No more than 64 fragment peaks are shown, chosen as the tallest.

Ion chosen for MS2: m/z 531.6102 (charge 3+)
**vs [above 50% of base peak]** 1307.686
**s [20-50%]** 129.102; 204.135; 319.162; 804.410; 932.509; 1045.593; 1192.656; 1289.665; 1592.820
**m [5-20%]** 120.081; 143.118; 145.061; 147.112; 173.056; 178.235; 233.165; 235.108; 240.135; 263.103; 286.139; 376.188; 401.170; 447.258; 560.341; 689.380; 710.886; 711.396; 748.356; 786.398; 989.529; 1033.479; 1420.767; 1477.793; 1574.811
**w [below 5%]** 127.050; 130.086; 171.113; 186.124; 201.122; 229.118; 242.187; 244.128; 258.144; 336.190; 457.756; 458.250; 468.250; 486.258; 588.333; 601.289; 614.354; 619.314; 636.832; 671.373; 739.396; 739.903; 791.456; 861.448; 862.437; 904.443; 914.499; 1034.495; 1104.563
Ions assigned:
147.112  y1
204.135  y2
319.162  y3
447.258  y4
560.341  y5
689.380  y6
804.410  y7
932.509  y8
1045.593  y9
1192.656  y10
1307.686  y11
1420.767  y12
710.886  y12^2
1477.793  y13
739.396  y13^2
173.056  b2
286.139  b3
401.170  b4
904.443  b8
1033.479  b9
129.102  y1-H2O
130.086  y1-NH3
186.124  y2-H2O
671.373  y6-H2O
336.190  y6-H2O^2
786.398  y7-H2O
914.499  y8-H2O
457.756  y8-H2O^2
458.250  y8-NH3^2
1289.665  y11-H2O
145.061  a2
258.144  a3
1592.820  p
143.118  internal GL-CO
171.113  internal GL
201.122  internal LD-CO
229.118  internal LD
235.108  internal DF-CO
242.187  internal LK
244.128  internal KD
263.103  internal DF
376.188  internal LDF
486.258  internal LKDE
120.081  imm F
739.903  y13^2+i
Peptide call: DGLDFLKDEIKN[+0.9840]GK, probability 99%
Modifications: deamidation on N12
Chemical formula: C70H113N17O25
Precursor mass error: -0.4 ppm
Bond coverage: 13 of 13
Protein: LOW QUALITY PROTEIN: methyltransferase-like protein 13 (LOC113501336, A0A7E5WC18)
Residues: 514-527
Taxon: Trichoplusia ni
Precursor neutral mass: 1591.809 Da
Order taken from the database: none

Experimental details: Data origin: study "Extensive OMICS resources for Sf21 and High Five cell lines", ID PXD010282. Organisms in this study: Spodoptera frugiperda and Trichoplusia ni. The digest was prepared with trypsin. Fragment peaks have been charge-reduced to 1+ wherever their charge could be determined.